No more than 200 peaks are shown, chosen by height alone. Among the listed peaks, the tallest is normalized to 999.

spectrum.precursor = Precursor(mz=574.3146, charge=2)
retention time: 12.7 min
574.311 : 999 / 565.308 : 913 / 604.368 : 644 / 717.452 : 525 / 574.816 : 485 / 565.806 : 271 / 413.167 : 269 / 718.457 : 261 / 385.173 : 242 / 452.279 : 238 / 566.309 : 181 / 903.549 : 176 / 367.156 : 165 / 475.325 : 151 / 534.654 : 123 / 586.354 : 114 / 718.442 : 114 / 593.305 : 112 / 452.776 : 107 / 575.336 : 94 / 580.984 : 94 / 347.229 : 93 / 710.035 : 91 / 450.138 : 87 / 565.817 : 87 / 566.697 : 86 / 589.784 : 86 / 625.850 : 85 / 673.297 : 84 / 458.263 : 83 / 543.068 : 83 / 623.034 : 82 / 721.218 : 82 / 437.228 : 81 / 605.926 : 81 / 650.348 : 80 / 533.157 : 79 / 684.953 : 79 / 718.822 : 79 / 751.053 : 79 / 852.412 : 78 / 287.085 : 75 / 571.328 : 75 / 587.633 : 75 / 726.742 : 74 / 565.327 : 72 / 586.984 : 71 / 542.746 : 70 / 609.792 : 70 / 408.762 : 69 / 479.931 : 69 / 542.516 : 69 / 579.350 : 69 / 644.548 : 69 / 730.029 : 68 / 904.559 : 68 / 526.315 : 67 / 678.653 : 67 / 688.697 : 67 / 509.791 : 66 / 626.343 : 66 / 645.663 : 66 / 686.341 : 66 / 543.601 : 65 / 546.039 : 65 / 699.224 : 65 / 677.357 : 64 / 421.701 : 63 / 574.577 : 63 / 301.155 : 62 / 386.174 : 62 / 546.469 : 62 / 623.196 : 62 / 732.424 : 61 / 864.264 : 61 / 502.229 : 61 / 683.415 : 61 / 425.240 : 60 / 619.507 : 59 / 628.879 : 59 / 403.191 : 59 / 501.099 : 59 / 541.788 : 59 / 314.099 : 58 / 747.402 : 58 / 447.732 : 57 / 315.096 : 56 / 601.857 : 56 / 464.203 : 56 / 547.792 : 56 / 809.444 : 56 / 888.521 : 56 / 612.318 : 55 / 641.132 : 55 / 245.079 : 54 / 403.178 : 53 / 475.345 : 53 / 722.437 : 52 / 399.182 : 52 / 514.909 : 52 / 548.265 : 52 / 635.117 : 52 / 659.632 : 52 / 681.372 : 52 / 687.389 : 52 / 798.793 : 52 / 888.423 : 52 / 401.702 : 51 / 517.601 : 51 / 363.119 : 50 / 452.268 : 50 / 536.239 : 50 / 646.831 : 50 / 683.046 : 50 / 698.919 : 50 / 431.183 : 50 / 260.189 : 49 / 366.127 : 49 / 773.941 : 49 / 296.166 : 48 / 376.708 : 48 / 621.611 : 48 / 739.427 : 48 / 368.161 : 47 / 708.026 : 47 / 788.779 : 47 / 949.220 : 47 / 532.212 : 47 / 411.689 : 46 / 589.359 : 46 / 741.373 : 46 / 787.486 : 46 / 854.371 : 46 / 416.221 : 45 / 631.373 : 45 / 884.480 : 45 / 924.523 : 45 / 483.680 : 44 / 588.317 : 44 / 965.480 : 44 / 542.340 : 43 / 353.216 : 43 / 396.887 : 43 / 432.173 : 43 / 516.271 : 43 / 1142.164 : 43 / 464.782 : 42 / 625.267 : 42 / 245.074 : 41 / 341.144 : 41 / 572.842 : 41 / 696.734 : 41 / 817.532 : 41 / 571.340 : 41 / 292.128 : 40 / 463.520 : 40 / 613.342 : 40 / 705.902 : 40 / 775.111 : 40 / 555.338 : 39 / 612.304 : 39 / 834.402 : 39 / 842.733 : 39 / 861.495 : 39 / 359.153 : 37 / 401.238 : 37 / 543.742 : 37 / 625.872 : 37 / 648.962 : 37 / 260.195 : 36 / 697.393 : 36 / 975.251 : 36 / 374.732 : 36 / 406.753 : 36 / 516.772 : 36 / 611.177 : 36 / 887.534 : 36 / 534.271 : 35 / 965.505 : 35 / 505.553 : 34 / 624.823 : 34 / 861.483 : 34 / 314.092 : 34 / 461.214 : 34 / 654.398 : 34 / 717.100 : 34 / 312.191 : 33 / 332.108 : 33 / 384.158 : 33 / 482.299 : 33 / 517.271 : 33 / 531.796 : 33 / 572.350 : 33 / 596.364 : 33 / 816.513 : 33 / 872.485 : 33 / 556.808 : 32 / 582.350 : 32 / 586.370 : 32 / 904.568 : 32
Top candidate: EDSVIEKSLK (very strong, 99%)
Modifications: none; Calculated monoisotopic mass: 1146.6132 Da; Mass error: +1.2 ppm; Bond coverage: 8 of 9; From protein: Mitochondrial proton/calcium exchanger protein (Letm1, Q9Z2I0); Location: 115-124; Organism: Mus musculus; Neutral mass: 1146.615 Da; Stretches of unproven order: L9-K10
Fragment ions: prec++ at 574.311, prec-H2O++ at 565.308, y5+ at 604.368, y6+ at 717.452, prec++ iso1 at 574.816, prec-H2O++ iso1 at 565.806, b4-H2O+ at 413.167, y6+ iso1 at 718.457, y8++ at 452.279, prec-H2O++ iso2 at 566.309, y8+ at 903.549, y4+ at 475.325, y5-H2O+ at 586.354, y8++ iso1 at 452.776, y3+ at 347.229, b6+ at 673.297, internal IEKS at 458.263, y7++ at 408.762, y8+ iso1 at 904.559, y9++ at 509.791, b3-H2O+ at 314.099, b2+ at 245.079, b8+ at 888.423, b4+ at 431.183, y2+ at 260.195, b3+ at 332.108, y7+ at 816.513

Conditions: Source organism: Mus musculus. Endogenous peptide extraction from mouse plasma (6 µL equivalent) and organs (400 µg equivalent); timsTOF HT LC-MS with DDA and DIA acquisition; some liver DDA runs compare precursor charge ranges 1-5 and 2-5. Digestion protocol: none (no protease). The instrument in this experiment was timsTOF HT.